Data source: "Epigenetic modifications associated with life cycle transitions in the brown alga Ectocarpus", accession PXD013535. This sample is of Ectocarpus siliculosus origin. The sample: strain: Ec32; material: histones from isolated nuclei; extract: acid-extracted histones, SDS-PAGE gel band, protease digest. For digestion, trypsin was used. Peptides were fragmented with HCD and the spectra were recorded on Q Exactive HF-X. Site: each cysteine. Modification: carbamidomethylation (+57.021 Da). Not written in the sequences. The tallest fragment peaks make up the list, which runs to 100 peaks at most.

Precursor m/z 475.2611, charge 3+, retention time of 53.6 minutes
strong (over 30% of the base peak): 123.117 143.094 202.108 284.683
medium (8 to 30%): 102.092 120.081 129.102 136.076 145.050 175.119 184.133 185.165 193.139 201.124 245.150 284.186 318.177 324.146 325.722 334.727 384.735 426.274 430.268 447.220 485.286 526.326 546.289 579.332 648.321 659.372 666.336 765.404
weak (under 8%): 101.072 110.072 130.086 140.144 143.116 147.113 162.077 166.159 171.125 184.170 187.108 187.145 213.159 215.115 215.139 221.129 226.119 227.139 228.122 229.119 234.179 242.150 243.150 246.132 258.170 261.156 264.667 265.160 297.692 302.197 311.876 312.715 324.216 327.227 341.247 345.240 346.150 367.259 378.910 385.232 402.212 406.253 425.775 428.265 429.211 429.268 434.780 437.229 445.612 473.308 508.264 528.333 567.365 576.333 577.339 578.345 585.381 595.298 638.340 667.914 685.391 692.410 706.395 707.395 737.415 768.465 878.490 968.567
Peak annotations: 110.072 imm H | 129.102 y1-H2O | 130.086 y1-NH3 | 147.113 y1 | 261.156 y2 | 318.177 y3 | 324.146 b2 | 429.211 y4-H2O | 437.229 b3 | 447.220 y4 | 508.264 b4 | 546.289 y5 | 595.298 b5 | 638.340 a6 | 648.321 b6-H2O | 659.372 y6 | 666.336 b6 | 765.404 b7 | 878.490 b8
Ranked matches:
1. WHLASAVLVEGNK [99%]
Modifications: none; Formula: C65H102N18O18; Share of listed intensity explained: 20%; Protein: ACT domain-containing protein (Esi_0019_0004, D8LH40); Residues: 321-333; Species: Ectocarpus siliculosus; Stretches of unproven order: W1-H2